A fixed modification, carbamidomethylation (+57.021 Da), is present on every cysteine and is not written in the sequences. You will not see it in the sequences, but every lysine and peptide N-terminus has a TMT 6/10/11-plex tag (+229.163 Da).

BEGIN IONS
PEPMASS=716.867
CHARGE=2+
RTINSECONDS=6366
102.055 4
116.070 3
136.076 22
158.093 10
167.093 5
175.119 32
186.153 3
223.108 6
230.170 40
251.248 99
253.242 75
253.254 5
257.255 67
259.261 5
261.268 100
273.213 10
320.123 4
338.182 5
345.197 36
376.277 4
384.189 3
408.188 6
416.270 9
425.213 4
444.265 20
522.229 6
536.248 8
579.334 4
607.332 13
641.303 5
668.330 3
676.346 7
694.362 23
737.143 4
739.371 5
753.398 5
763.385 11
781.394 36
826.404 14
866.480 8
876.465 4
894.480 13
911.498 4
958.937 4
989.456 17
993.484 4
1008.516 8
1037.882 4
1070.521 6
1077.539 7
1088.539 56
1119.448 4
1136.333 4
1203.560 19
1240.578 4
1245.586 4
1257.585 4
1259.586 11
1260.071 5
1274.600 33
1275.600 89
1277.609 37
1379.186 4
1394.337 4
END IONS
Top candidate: DVYSSLNSYR
Confidence in the match: near certain
Other contenders: nothing close
Modifications: only the fixed ones
Chemical formula: C60[13C]4H98N15[15N]O21
Monoisotopic mass: 1431.7197 Da
Matched intensity: 40%
Cleavages seen: 9 of 9
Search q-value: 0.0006
Species: Mytilus galloprovincialis
Observed mass: 1431.719 Da
Peak labels:
ion	m/z
y1+ +R	175.12
y2+ +Y	338.18
y3+ +S	425.21
y6+ +SLN	739.37
y7+ +S	826.40
y8+ +Y	989.46
y9+ +V	1088.54
b1+ +D	345.20
b2+ +V	444.27
b3+ +Y	607.33
b4+ +S	694.36
b5+ +S	781.39
b6+ +L	894.48
b7+ +N	1008.52
y1-NH3+	158.09
y3-NH3+	408.19
y4-NH3+	522.23
y9-H2O+	1070.52
b4-H2O+	676.35
b5-H2O+	763.39
b6-H2O+	876.47
b8-H2O+	1077.54
a2+	416.27
a3+	579.33
a5+	753.40
a6+	866.48
imm(Y)	136.08
whole tag	230.17

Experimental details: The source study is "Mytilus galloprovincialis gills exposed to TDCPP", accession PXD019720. The sample was obtained from Mytilus galloprovincialis. Experimental condition: run type: fraction series; material: gills; mixed conditions: control, solvent control (acetone) and TDCPP 10 µg/L at 7 and 28 days; extract: high pH reversed-phase peptide fraction; fraction: fraction 3. Proteolysis was carried out with trypsin. The mass spectrometer used for acquisition was LTQ Orbitrap Elite.